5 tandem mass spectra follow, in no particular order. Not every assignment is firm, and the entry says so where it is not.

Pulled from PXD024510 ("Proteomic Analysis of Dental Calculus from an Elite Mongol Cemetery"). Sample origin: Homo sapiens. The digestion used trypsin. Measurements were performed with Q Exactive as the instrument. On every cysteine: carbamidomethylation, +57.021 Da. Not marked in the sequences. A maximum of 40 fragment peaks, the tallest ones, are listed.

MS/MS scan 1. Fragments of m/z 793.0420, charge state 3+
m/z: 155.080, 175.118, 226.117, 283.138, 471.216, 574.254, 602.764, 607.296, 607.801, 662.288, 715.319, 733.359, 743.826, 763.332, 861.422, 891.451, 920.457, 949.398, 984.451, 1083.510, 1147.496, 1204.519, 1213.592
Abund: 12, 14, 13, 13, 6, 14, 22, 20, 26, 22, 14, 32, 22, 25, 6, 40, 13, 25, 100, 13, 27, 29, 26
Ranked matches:
  TGPP(ox)GPP(ox)GVVGPQGPTGETGPM(ox)GER (15%)
  TGPPGP(ox)P(ox)GVVGPQGPTGETGPM(ox)GER (10%)
  TGPP(ox)GPP(ox)GVVGPQGPTGETGP(ox)MGER (5%)
Peak identities (top candidate): 155.080 is internal-GP, 175.118 is y1, 226.117 is internal-PQ, 283.138 is internal-GPQ, 574.254 is y11^2+, 602.764 is y12^2+, 662.288 is y6, 715.319 is y14^2+, 743.826 is y15^2+, 763.332 is y7, 891.451 is b10, 949.398 is y9, 1147.496 is y11, 1204.519 is y12

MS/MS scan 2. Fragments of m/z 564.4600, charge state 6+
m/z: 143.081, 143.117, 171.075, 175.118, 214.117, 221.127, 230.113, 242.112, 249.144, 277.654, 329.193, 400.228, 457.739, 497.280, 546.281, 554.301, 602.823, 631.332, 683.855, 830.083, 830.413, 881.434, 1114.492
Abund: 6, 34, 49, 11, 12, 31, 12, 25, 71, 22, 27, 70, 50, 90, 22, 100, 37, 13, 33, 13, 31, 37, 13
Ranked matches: unknown

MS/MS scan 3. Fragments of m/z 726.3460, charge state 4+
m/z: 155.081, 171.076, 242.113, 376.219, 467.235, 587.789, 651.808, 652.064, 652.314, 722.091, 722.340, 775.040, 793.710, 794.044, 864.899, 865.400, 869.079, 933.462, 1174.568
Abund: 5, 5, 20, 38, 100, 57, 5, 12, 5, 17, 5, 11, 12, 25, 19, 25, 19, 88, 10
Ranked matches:
  GPSGPQGPGGPP(ox)GPKGNSGEP(ox)GAP(ox)GSKGDTGAK (20%)
  GPSGPQGP(ox)GGPPGPKGNSGEP(ox)GAP(ox)GSKGDTGAK (15%)
Peak identities (top candidate): 155.081 is b2, 171.076 is internal-P(ox)G, 242.113 is b3, 376.219 is y4, 467.235 is y10^2+, 587.789 is y13^2+, 652.314 is y14^2+, 722.091 is precursor-17^4+, 722.340 is precursor-17^4+ M+1, 793.710 is y27^3+, 794.044 is y27^3+ M+1, 864.899 is b20^2+, 865.400 is y19-17^2+, 933.462 is y10, 1174.568 is y13

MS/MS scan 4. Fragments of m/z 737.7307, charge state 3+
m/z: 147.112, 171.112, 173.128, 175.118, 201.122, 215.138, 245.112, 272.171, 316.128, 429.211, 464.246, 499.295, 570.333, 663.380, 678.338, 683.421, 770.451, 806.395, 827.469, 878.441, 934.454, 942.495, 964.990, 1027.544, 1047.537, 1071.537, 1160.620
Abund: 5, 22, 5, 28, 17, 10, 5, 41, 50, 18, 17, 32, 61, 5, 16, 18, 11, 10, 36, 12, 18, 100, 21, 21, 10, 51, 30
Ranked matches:
  LGLGNNKITDIEN(deam)GSLANIPR isolated at M+1 (40%)
  LGLGNN(deam)KITDIEN(deam)GSLANIPR (25%)
  LGLGN(deam)NKITDIEN(deam)GSLANIPR (25%)
Organism: Homo sapiens
Peak identities (top candidate): 171.112 is b2, 173.128 is internal-SL-28, 175.118 is y1, 201.122 is internal-SL, 215.138 is internal-IT, 272.171 is y2, 499.295 is y4, 570.333 is y5, 683.421 is y6, 770.451 is y7, 827.469 is y8, 942.495 is y9, 1071.537 is y10

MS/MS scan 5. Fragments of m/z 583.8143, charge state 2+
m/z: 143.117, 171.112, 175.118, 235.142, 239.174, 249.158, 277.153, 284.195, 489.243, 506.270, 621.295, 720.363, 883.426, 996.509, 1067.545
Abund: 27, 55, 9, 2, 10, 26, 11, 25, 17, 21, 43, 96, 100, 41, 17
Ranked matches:
  VALYVDW(diox)IR (90%)
Modifications: dioxidation on W7; Chemical formula: C55H83N13O15; Organism: Homo sapiens
Peak identities: 143.117 is a2, 171.112 is b2, 175.118 is y1, 249.158 is internal-LY-28, 277.153 is internal-LY, 284.195 is b3, 489.243 is y3-17, 506.270 is y3, 621.295 is y4, 720.363 is y5, 883.426 is y6, 996.509 is y7, 1067.545 is y8